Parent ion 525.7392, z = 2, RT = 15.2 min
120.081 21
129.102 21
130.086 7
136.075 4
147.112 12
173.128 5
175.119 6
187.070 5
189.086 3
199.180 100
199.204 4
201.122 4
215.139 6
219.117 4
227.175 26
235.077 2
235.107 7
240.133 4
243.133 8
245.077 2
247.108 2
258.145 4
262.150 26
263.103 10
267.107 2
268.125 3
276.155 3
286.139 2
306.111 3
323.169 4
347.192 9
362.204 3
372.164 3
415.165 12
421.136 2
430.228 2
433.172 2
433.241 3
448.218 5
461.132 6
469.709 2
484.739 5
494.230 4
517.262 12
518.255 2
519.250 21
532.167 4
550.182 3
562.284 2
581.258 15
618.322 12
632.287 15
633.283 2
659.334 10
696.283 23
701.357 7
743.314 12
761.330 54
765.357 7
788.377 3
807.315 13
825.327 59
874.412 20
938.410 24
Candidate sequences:
- FDEPEASQK, highly likely, 90%
Calculated mass: 1049.4666 Da
Intensity explained: 15%
Cleavages seen: 6 of 8
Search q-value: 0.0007
Residues the ladder does not order: F1-D2, S7-Q8
Marked peaks: 120.081 [F immonium], 129.102 [y(1)-H2O], 130.086 [y(1)-NH3], 147.112 [y(1)], 235.107 [a(2)], 258.145 [y(2)-NH3], 263.103 [b(2)], 362.204 [y(3)], 433.241 [y(4)], 562.284 [y(5)], 659.334 [y(6)], 788.377 [y(7)]
Probable second peptide in the scan: LLEDSM[Oxidation]AEK (2+, m/z 526.25): 227.175 [b(2)], 276.155 [y(2)], 347.192 [y(3)], 494.230 [y(4)], 581.258 [y(5)], 696.283 [y(6)], 825.327 [y(7)], 938.410 [y(8)]

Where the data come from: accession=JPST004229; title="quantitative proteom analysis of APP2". Origin (species): Arabidopsis thaliana. The study examines how Rubisco large subunit (RbcL) in Arabidopsis is processed at its N-terminus by chloroplast aminopeptidases (MetAP1C, AMPP2) and the acetyltransferase GNAT7. It asks how disrupting this pathway affects Rubisco assembly, stimulation and stability. This dataset is a quantitative proteome analysis related to AMPP2. Proteins were digested with trypsin. Instrument: Orbitrap Exploris 480; fragmentation: HCD.